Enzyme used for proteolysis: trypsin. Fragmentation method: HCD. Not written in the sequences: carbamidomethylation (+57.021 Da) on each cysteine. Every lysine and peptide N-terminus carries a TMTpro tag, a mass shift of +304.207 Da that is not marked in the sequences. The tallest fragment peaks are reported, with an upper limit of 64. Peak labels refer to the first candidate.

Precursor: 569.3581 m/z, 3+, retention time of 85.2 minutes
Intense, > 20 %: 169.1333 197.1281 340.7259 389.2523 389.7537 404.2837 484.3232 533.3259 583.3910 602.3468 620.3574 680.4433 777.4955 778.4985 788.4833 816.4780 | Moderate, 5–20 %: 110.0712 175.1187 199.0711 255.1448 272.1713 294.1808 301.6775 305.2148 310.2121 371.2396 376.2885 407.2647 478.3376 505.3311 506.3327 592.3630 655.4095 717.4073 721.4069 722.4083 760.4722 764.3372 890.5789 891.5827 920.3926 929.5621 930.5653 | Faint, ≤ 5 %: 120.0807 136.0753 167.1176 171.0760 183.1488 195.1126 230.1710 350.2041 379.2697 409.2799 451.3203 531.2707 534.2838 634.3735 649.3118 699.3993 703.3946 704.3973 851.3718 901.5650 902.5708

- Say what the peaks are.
  167.1176 → internal PP-CO
169.1333 → internal PV-CO
175.1187 → y1
195.1126 → internal PP
197.1281 → internal PV
255.1448 → y2-NH3
272.1713 → y2
294.1808 → internal PPV
305.2148 → tag ion
310.2121 → internal PVL
340.7259 → y6++
371.2396 → y3
376.2885 → a1
389.2523 → y7++
404.2837 → b1
407.2647 → internal PVLP
409.2799 → internal PVLV
484.3232 → y4
505.3311 → a2
506.3327 → internal PPVLV
533.3259 → b2
583.3910 → y5
592.3630 → a3
602.3468 → b3-H2O
620.3574 → b3
680.4433 → y6
699.3993 → b4-H2O
717.4073 → b4
760.4722 → y7-NH3
777.4955 → y7
788.4833 → a5
816.4780 → b5
890.5789 → y8
901.5650 → a6
902.5708 → a6 M+1
929.5621 → b6
930.5653 → b6 M+1

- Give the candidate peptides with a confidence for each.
  VESPVLPPVLVPR
Reliability: 99%

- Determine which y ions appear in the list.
  y1, y2, y3, y4, y5, y6, y7 and y8.

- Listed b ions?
  b1, b2, b3, b4, b5 and b6.

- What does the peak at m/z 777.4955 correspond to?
  For m/z 777.4955, the assignment is y7: the last 7 residues (PPVLVPR), charge 1+.

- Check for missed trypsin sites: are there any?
  None.